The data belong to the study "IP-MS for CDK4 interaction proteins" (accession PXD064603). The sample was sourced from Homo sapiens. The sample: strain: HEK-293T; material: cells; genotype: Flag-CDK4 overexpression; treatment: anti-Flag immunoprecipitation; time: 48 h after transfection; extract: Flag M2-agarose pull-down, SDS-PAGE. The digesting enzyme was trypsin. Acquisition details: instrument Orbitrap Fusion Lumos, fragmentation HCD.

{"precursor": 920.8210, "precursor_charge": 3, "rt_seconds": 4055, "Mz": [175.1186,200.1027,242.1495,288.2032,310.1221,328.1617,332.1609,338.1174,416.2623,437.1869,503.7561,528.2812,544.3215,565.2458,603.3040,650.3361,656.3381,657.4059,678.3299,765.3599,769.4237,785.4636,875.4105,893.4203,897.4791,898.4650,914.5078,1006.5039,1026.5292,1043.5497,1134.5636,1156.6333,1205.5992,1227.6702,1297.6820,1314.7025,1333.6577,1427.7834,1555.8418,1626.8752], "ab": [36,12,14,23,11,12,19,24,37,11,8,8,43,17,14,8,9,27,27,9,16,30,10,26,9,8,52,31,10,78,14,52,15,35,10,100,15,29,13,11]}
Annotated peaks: {"175.12": "y1", "200.10": "internal QA", "242.15": "internal QL", "288.20": "y2", "310.12": "a2", "328.16": "internal QAQ", "338.12": "b2", "416.26": "y3", "437.19": "b3", "544.32": "y4", "565.25": "b4", "650.34": "a5", "657.41": "y5", "678.33": "b5", "765.36": "b6", "769.42": "y13-H2O++", "785.46": "y6", "875.41": "b7-H2O", "893.42": "b7", "897.48": "y7-NH3", "914.51": "y7", "1006.50": "b8", "1026.53": "y8-NH3", "1043.55": "y8", "1134.56": "b9", "1156.63": "y9", "1205.60": "b10", "1227.67": "y10", "1297.68": "y11-NH3", "1314.70": "y11", "1333.66": "b11", "1427.78": "y12", "1555.84": "y13", "1626.88": "y14"}
Putative peptide: YC(pam)VQLSQIQAQISALEEQLQQIR [0.75]